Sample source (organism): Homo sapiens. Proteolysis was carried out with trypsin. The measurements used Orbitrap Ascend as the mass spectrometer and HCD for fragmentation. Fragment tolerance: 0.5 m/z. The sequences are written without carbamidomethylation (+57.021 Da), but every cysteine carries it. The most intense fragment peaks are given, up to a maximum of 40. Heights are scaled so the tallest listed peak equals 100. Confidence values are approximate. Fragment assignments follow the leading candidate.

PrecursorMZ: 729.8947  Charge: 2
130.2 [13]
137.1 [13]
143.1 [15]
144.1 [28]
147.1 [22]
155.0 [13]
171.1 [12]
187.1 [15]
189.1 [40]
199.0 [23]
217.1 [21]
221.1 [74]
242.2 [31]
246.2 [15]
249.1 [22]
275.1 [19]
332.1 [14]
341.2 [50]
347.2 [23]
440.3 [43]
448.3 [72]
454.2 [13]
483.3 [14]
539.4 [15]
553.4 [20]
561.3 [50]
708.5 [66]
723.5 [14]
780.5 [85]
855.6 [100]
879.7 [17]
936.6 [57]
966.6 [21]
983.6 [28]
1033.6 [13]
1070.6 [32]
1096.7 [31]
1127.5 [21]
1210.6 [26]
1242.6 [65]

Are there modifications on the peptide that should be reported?
Reportable modification: yes; a heavy SILAC label on K14.

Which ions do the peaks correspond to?
y1+ +K[+8.0142] at 155.0, y2+ +S at 242.2, y3+ +V at 341.2, y4+ +V at 440.3, y5+ +L at 553.4, y7+ +AV at 723.5, y8+ +G at 780.5, y9+ +V at 879.7, y10+ +G at 936.6, y11+ +C at 1096.7, y12+ +N at 1210.6, b2+ +TF at 249.1, y1-H2O+ at 137.1, a2+ at 221.1

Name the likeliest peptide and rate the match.
TFNCGVGAVLVVSK[+8.0142] (confidence 0.99)

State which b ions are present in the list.
b2.

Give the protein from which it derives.
Trifunctional purine biosynthetic protein adenosine-3 (GART, P22102), residues 730 to 743.

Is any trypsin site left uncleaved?
It has none.